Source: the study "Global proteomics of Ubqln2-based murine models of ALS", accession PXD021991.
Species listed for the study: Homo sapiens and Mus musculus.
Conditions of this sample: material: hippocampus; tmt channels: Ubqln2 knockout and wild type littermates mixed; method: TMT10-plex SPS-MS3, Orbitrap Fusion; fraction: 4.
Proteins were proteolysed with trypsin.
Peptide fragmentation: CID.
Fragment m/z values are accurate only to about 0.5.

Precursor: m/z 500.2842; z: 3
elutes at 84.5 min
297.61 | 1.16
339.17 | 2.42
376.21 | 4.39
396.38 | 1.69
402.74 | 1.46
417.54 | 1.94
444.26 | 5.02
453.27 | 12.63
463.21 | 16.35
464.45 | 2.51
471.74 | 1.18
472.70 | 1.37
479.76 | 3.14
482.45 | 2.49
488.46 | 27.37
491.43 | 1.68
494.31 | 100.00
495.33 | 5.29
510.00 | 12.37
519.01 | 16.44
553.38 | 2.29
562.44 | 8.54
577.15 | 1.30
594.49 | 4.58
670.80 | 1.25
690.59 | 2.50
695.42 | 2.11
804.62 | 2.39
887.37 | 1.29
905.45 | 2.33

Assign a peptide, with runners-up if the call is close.
[+229.1629]-LSM[+15.9949]INTMSK[+229.1629] - confident

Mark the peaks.
376.21  y1
463.21  y2
594.49  y3
695.42  y4
690.59  b4
804.62  b5
905.45  b6
519.01  b7²⁺
562.44  b8²⁺
339.17  y4-H2O²⁺
444.26  b6-H2O²⁺
510.00  b7-H2O²⁺
553.38  b8-H2O²⁺
494.31  precursor-H2O³⁺

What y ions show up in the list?
y1, y2, y3 and y4.

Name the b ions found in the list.
b4, b5, b6, b7 and b8.